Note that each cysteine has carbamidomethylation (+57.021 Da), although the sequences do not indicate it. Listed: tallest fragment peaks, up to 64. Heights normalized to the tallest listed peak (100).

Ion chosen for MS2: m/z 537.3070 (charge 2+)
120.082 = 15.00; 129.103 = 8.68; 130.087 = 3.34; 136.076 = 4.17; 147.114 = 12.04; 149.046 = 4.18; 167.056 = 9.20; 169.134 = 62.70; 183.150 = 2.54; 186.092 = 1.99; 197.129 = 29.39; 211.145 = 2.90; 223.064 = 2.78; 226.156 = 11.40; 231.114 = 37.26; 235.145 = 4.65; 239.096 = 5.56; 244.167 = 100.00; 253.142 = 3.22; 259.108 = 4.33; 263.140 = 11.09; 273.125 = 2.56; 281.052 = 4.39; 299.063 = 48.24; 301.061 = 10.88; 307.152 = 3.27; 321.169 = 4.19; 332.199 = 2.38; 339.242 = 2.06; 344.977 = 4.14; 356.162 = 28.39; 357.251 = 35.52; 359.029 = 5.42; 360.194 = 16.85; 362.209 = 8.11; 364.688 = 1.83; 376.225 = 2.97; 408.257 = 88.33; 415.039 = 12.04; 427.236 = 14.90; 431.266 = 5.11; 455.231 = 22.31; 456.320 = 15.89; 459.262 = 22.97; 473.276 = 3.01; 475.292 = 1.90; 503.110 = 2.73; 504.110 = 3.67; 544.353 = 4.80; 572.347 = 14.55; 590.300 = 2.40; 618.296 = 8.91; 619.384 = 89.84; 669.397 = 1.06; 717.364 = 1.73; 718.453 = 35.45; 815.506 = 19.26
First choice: [Gln->pyro-Glu]-QFPVYVLPK
Reliability: confident, 99%
Precursor mass error: +3.5 ppm; Share of listed intensity explained: 84%; Cleavages seen: 7 of 8; Protein's organism: Homo sapiens
Assigned peaks: 244.167: y(2)+ | 619.384: y(5)+ | 408.257: y(7)++ | 169.134: internal-PV-CO | 231.114: a(2)+ | 357.251: y(3)+ | 718.453: y(6)+ | 197.129: internal-PV | 356.162: b(3)+ | 459.262: internal-PVYV | 455.231: b(4)+ | 815.506: y(7)+ | 360.194: internal-PVY | 456.320: y(4)+ | 120.082: Imm-F | 427.236: a(4)+ | 572.347: internal-PVYVL | 147.114: y(1)+ | 226.156: y(2)-H2O+ | 263.140: internal-VY | 618.296: b(5)+ | 129.103: y(1)-H2O+ | 362.209: internal-VYV | 235.145: internal-VY-CO | 259.108: b(2)+ | 136.076: Imm-Y | 130.087: y(1)-NH3+ | 473.276: y(8)-NH3++ | 376.225: internal-YVL | 211.145: internal-LP | 183.150: internal-LP-CO | 590.300: a(5)+ | 339.242: y(3)-H2O+ | 475.292: internal-VYVL | 717.364: b(6)+ | 669.397: internal-PVYVLP

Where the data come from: This one is from Homo sapiens. Enzymatic digestion was performed using trypsin. The spectra were recorded with HCD fragmentation.